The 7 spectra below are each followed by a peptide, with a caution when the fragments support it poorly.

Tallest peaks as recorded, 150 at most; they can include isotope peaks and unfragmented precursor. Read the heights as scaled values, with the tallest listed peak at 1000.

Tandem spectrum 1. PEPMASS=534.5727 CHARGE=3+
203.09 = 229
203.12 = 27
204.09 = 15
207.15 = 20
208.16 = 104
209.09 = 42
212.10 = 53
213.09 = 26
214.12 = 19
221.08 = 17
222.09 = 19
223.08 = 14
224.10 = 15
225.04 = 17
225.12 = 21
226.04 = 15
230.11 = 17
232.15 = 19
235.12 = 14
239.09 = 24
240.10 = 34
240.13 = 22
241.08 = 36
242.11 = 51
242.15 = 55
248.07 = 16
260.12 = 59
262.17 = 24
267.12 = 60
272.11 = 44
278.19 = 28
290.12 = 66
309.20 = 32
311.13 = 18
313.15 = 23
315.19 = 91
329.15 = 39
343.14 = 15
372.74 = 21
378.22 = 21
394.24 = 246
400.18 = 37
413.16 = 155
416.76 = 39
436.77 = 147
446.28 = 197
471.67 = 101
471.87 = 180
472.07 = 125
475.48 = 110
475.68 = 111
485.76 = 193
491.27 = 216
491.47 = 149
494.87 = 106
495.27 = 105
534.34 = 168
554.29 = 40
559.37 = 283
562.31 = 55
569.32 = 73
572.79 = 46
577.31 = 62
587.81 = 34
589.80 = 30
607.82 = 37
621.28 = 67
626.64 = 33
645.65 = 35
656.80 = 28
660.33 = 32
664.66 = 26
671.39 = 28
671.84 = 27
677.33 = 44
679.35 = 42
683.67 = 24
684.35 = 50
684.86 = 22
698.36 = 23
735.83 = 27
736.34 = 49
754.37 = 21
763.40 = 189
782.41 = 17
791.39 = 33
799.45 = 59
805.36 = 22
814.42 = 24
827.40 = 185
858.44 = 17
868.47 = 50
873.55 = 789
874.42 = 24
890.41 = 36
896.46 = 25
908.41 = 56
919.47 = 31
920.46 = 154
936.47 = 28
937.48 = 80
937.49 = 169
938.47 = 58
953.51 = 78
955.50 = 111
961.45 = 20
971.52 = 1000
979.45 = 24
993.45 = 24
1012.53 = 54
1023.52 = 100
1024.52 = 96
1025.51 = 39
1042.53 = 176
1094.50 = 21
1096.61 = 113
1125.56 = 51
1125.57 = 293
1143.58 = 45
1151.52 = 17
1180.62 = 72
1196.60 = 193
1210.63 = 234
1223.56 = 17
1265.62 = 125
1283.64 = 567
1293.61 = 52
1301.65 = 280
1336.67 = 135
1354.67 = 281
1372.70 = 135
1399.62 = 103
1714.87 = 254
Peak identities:
| m/z | ion |
|---|---|
| 208.16 | y2 +GK(+4.03) |
| 394.24 | y3 +W |
| 671.39 | y5 +R(+6.02)D |
| 799.45 | y6 +Q |
| 621.28 | y10^2 |
| 656.80 | y11^2 +A |
| 1399.62 | y12 +S |
| 735.83 | y13^2 +A |
| 203.09 | b2 +MA |
| 290.12 | b3 +S |
| 868.47 | y7-98 |
| 955.50 | y8-98 |
| 1042.53 | y9-98 |
| 1143.58 | y10-98 |
| 607.82 | y11-98^2 |
| 1301.65 | y12-98 |
| 272.11 | b3-18 |
| 343.14 | b4-18 |
| 204.09 | b2 13C |
Putative peptide: MASATSSS(+79.97)QR(+6.02)DWGK(+4.03)
ID confidence: uncertain
Other contenders: MASATSS(+79.97)SQR(+6.02)DWGK(+4.03) - outside chance; MASATS(+79.97)SSQR(+6.02)DWGK(+4.03) - outside chance
These differ only in where the modification sits.
Taxon: Homo sapiens

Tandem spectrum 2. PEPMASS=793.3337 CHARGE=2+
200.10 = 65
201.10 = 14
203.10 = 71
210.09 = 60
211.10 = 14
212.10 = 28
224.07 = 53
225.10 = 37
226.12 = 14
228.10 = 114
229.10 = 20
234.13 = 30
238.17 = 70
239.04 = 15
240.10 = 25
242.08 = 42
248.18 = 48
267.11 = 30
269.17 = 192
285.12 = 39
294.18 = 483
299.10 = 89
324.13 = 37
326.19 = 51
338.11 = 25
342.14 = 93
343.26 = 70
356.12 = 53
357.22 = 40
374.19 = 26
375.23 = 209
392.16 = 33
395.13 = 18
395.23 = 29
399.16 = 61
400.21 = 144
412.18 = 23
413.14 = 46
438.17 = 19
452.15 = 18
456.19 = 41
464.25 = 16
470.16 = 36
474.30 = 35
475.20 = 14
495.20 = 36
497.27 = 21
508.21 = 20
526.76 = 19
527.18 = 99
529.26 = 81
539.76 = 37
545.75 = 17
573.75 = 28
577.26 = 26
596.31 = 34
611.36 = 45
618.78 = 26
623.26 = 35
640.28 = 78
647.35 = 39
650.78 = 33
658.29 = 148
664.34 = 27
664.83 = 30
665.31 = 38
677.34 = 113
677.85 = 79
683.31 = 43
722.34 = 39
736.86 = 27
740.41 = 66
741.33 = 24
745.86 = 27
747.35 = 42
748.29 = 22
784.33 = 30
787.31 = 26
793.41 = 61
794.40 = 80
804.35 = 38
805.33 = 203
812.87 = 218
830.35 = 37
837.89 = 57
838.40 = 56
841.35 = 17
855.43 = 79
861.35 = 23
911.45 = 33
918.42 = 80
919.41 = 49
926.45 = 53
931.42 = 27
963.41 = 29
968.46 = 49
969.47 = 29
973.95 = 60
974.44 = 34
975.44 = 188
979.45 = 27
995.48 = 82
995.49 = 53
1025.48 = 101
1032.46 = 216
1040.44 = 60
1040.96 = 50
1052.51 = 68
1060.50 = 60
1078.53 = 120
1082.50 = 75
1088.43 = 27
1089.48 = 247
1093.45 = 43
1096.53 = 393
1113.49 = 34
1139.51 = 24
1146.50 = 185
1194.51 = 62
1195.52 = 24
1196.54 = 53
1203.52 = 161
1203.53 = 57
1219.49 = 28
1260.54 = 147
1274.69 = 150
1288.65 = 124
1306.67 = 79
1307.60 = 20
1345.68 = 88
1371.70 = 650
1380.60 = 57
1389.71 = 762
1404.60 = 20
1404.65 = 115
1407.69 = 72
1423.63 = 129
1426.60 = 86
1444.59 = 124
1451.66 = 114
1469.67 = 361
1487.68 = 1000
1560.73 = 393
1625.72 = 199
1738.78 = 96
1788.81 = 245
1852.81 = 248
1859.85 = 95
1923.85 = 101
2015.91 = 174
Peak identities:
| m/z | ion |
|---|---|
| 238.17 | y2 +SK(+4.03) |
| 375.23 | y3 +H |
| 474.30 | y4 +V |
| 611.36 | y5 +H |
| 740.41 | y6 +E |
| 855.43 | y7 +D |
| 1093.45 | y9 +S(+79.97)A |
| 1194.51 | y10 +T |
| 1307.60 | y11 +L |
| 1404.65 | y12 +P |
| 392.16 | b3 +T(+79.97)PL |
| 357.22 | y3-18 |
| 995.49 | y9-98 |
| 1096.53 | y10-98 |
| 1306.67 | y12-98 |
| 294.18 | b3-98 |
| 395.23 | b4-98 |
| 475.20 | b4-18 |
| 748.29 | b7-98 |
| 784.33 | p-18^2 |
Putative peptide: T(+79.97)PLTS(+79.97)ADEHVHSK(+4.03)
ID confidence: secure
Molecular formula: C60H94[2H]4N18O28P2
Calculated mass: 1584.6524 Da
Intensity explained: 14%
Taxon: Homo sapiens

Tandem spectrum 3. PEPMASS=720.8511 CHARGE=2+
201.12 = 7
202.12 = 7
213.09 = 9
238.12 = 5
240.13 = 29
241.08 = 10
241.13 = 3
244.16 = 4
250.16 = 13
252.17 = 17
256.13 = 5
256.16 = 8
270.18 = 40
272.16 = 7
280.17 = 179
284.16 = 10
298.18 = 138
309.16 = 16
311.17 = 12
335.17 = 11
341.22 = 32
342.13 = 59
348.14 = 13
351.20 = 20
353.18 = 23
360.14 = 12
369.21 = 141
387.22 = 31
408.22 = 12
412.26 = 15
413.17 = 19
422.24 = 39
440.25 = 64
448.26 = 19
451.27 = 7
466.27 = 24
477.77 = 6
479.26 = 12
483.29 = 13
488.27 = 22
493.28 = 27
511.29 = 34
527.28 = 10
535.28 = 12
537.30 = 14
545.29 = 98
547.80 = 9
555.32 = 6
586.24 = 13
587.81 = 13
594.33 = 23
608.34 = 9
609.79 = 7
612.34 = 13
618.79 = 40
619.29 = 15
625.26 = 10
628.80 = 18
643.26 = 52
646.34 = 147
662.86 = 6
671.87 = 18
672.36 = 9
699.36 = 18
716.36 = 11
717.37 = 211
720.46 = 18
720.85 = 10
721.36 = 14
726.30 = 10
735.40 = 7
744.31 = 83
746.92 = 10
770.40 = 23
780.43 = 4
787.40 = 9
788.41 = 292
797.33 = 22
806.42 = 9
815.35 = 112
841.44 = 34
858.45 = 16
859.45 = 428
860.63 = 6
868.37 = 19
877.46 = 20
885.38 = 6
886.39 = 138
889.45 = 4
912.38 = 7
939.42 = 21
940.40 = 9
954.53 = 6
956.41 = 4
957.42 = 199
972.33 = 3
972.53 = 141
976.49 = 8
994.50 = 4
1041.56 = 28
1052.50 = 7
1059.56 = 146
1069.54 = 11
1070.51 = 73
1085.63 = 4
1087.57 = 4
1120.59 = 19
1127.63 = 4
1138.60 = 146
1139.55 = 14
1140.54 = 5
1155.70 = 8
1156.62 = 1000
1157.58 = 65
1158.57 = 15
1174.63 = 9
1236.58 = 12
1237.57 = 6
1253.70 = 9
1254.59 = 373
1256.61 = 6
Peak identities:
| m/z | ion |
|---|---|
| 348.14 | y2 +S(+79.97)R(+6.02) |
| 586.24 | y4 +TH |
| 643.26 | y5 +G |
| 744.31 | y6 +T |
| 815.35 | y7 +A |
| 886.39 | y8 +A |
| 957.42 | y9 +A |
| 1070.51 | y10 +I |
| 1254.59 | y12 +PS |
| 284.16 | b3 +SVP |
| 555.32 | b6 +SIA |
| 250.16 | y2-98 |
| 387.22 | y3-98 |
| 488.27 | y4-98 |
| 545.29 | y5-98 |
| 625.26 | y5-18 |
| 646.34 | y6-98 |
| 726.30 | y6-18 |
| 717.37 | y7-98 |
| 797.33 | y7-18 |
| 788.41 | y8-98 |
| 868.37 | y8-18 |
| 859.45 | y9-98 |
| 939.42 | y9-18 |
| 940.40 | y9-17 |
| 972.53 | y10-98 |
| 1052.50 | y10-18 |
| 1059.56 | y11-98 |
| 1156.62 | y12-98 |
| 1236.58 | y12-18 |
| 618.79 | y12-18^2 |
| 619.29 | y12-17^2 |
| 353.18 | b4-18 |
| 466.27 | b5-18 |
| 537.30 | b6-18 |
| 608.34 | b7-18 |
| 780.43 | b9-18 |
| 256.16 | a3 |
| 671.87 | p-98^2 |
| 720.85 | p^2 |
| 201.12 | int SI |
| 272.16 | int SIA |
| 280.17 | int PSI-18 |
| 298.18 | int PSI |
| 369.21 | int PSIA |
| 440.25 | int PSIAA |
| 511.29 | int PSIAAA |
Putative peptide: SVPSIAAATGTHS(+79.97)R(+6.02)
ID confidence: secure
Molecular formula: C50[13C]6H96N19O23P
Calculated mass: 1439.6865 Da
Intensity explained: 79%
Taxon: Homo sapiens

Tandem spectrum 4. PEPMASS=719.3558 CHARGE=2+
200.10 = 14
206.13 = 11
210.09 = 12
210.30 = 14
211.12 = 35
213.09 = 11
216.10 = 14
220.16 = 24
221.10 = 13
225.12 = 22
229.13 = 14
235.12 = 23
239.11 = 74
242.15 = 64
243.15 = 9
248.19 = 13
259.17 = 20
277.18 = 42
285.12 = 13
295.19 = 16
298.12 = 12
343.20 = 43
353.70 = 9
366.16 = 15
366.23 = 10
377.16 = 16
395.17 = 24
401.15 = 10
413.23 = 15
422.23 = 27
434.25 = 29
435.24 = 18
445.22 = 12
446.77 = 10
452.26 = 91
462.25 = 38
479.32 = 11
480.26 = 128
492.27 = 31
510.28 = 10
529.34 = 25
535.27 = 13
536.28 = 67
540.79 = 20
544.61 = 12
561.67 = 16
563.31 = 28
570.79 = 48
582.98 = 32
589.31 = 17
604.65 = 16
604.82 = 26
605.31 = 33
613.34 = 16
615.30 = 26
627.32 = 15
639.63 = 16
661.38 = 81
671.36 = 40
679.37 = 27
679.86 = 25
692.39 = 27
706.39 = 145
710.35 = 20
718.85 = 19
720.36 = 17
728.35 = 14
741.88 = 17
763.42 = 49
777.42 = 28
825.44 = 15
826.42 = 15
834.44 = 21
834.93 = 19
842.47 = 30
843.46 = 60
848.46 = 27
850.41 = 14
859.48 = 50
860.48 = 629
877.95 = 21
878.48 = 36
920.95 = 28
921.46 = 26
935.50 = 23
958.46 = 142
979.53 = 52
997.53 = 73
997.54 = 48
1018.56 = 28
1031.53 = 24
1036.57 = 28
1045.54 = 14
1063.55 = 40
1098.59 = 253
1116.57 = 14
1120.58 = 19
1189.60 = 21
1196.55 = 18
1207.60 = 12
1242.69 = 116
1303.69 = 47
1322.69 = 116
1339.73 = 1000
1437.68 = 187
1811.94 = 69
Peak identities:
| m/z | ion |
|---|---|
| 958.46 | y9 |
| 1196.55 | y11 +TH |
| 242.15 | b2 +LQ |
| 343.20 | b3 +T |
| 480.26 | b4 +H |
| 777.42 | b7 +PSL |
| 848.46 | b8 +A |
| 935.50 | b9 +S |
| 1063.55 | b10 +Q |
| 1120.58 | b11 +G |
| 220.16 | y2-98 |
| 277.18 | y3-98 |
| 492.27 | y5-98 |
| 563.31 | y6-98 |
| 763.42 | y8-98 |
| 860.48 | y9-98 |
| 997.53 | y10-98 |
| 1098.59 | y11-98 |
| 225.12 | b2-17 |
| 462.25 | b4-18 |
| 1045.54 | b10-18 |
| 1189.60 | b12-98 |
| 452.26 | a4 |
| 710.35 | p-18^2 |
| 243.15 | b2 13C |
Putative peptide: LQTHPSLASQGS(+79.97)K(+4.03)
ID confidence: secure
Molecular formula: C57H93[2H]4N18O23P
Calculated mass: 1436.6963 Da
Intensity explained: 36%
Taxon: Homo sapiens

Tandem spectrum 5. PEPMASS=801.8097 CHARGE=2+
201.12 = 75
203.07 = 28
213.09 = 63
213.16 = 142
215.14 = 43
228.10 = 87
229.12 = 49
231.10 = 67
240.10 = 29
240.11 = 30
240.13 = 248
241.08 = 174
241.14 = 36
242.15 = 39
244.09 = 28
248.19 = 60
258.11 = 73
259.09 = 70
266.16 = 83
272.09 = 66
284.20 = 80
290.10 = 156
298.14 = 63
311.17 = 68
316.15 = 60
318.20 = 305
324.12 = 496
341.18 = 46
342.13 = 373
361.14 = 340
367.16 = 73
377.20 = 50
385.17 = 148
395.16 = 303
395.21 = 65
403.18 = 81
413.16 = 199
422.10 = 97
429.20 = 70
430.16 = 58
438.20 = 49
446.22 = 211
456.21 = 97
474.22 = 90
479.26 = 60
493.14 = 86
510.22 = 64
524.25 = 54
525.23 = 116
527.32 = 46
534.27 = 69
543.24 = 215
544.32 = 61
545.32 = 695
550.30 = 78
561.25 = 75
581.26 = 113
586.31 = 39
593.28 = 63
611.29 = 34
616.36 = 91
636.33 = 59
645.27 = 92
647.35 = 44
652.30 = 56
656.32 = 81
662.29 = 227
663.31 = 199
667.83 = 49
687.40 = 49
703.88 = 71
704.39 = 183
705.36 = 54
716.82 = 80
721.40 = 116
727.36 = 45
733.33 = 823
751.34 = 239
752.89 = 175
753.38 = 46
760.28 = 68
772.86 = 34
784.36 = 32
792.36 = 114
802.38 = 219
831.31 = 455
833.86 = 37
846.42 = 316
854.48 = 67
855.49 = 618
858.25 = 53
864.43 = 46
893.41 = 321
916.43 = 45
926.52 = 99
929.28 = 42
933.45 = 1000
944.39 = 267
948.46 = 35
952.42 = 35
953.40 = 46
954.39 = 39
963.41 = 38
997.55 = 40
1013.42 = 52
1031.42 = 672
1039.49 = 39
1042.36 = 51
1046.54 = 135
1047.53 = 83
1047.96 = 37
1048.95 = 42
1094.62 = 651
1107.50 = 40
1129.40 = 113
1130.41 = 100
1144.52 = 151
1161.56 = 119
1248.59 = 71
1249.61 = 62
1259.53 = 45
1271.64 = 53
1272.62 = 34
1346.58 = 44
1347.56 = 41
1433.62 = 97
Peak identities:
| m/z | ion |
|---|---|
| 266.16 | y2 +DK(+4.03) |
| 395.21 | y3 +E |
| 524.25 | y4 +E |
| 858.25 | y6 +S(+79.97)S(+79.97) |
| 929.28 | y7 +A |
| 1042.36 | y8 +I |
| 1129.40 | y9 +S |
| 361.14 | b4 |
| 474.22 | b5 +L |
| 561.25 | b6 +S |
| 377.20 | y3-18 |
| 593.28 | y5-98 |
| 760.28 | y6-98 |
| 831.31 | y7-98 |
| 944.39 | y8-98 |
| 1031.42 | y9-98 |
| 1144.52 | y10-98 |
| 1259.53 | y11-98 |
| 1346.58 | y12-98 |
| 1433.62 | y13-98 |
| 228.10 | b3-18 |
| 456.21 | b5-18 |
| 543.24 | b6-18 |
| 656.32 | b7-18 |
| 727.36 | b8-18 |
| 272.09 | int SSD-18 |
| 290.10 | int SSD |
| 298.14 | int SDL-18 |
| 316.15 | int SDL |
| 403.18 | int SSDL |
| 1130.41 | y9 13C |
Putative peptide: ASSDLSIAS(+79.97)S(+79.97)EEDK(+4.03)
ID confidence: secure
Molecular formula: C57H93[2H]4N15O34P2
Calculated mass: 1601.6049 Da
Intensity explained: 24%
Taxon: Homo sapiens

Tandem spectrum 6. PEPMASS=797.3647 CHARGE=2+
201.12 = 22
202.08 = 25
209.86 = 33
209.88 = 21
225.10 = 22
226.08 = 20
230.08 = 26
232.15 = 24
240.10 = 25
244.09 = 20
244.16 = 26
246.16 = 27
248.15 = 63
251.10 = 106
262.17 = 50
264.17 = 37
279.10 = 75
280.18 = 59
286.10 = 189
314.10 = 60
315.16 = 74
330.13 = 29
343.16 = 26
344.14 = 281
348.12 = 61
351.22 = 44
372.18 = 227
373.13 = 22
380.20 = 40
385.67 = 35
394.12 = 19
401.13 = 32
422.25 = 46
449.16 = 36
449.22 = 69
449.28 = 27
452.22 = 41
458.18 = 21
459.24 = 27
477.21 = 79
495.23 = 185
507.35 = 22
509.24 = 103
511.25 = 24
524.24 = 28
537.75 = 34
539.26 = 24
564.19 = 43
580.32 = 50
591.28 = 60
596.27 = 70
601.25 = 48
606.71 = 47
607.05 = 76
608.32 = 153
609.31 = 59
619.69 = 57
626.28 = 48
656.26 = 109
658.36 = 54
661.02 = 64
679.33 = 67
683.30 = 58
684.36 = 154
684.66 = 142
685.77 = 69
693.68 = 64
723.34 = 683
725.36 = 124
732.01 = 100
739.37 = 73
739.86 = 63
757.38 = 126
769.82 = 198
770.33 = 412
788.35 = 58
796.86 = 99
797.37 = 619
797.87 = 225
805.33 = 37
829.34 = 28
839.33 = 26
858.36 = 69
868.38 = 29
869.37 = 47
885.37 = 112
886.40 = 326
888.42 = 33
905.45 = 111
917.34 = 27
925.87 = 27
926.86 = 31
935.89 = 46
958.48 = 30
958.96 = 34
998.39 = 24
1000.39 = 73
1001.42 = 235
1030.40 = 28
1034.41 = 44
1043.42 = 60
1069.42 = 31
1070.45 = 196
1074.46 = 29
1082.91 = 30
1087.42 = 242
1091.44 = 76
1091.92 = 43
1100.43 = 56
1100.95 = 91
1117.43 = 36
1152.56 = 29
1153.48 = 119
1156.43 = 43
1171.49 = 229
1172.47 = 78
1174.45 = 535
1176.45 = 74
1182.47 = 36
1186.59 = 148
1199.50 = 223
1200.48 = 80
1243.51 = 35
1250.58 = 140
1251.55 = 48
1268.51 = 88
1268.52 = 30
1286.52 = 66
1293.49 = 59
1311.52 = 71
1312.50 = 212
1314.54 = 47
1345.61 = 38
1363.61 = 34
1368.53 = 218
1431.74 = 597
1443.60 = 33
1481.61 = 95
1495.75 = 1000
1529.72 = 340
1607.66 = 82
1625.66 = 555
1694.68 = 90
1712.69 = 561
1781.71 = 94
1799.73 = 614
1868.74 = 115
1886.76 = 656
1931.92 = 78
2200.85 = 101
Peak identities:
| m/z | ion |
|---|---|
| 280.18 | y2 +EK(+4.03) |
| 351.22 | y3 +A |
| 422.25 | y4 +A |
| 905.45 | y8 |
| 1250.58 | y11 +PTM(+15.99) |
| 344.14 | b2 +R(+6.02)T(+79.97) |
| 1043.42 | b8 |
| 1172.47 | b9 +E |
| 1243.51 | b10 +A |
| 1314.54 | b11 +A |
| 1443.60 | b12 +E |
| 262.17 | y2-18 |
| 888.42 | y8-17 |
| 1186.59 | y11-64 |
| 246.16 | b2-98 |
| 524.24 | b4-18 |
| 537.75 | b9-98^2 |
| 1345.61 | b12-98 |
| 788.35 | p-18^2 |
Putative peptide: R(+6.02)T(+79.97)PTM(+15.99)PQEEAAEK(+4.03)
ID confidence: favoured

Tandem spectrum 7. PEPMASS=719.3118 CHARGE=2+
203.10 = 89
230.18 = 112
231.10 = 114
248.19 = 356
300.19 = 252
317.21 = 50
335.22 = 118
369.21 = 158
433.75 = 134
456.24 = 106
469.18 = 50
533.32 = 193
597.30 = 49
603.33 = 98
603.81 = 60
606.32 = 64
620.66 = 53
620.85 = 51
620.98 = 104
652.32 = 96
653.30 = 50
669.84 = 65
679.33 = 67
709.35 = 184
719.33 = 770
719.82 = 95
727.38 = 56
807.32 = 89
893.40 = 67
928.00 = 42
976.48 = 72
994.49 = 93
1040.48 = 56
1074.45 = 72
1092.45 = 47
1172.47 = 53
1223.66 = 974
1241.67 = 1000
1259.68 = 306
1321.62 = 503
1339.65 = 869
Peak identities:
| m/z | ion |
|---|---|
| 248.19 | y2 +PK(+4.03) |
| 335.22 | y3 +S |
| 533.32 | y5 +PT |
| 300.19 | b2 +R(+6.02)H |
| 230.18 | y2-18 |
| 317.21 | y3-18 |
| 1040.48 | y10-98 |
| 369.21 | b3-98 |
| 456.24 | b4-98 |
| 807.32 | b7-98 |
| 1092.45 | b10-98 |
Putative peptide: R(+6.02)HS(+79.97)SPSS(+79.97)PTSPK(+4.03)
ID confidence: outside chance
Other contenders: R(+6.02)HSS(+79.97)PSS(+79.97)PTSPK(+4.03) - outside chance; R(+6.02)HS(+79.97)SPS(+79.97)SPTSPK(+4.03) - outside chance; R(+6.02)HSSPS(+79.97)S(+79.97)PTSPK(+4.03) - outside chance
These differ only in where the modification sits.

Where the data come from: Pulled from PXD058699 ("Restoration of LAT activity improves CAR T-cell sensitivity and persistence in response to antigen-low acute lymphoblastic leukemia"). The sample under study is from Homo sapiens. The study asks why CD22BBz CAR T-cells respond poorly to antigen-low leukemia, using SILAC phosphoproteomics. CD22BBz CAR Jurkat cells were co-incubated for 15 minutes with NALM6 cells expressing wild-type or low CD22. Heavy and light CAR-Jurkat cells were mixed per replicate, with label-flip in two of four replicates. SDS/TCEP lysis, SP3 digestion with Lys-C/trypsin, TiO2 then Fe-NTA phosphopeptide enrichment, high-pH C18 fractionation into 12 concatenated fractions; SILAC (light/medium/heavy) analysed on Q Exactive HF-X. Protease used: trypsin. Source instrument: Q Exactive HF-X. Processing: isotope clusters collapsed and converted to charge 1; other peaks left as measured.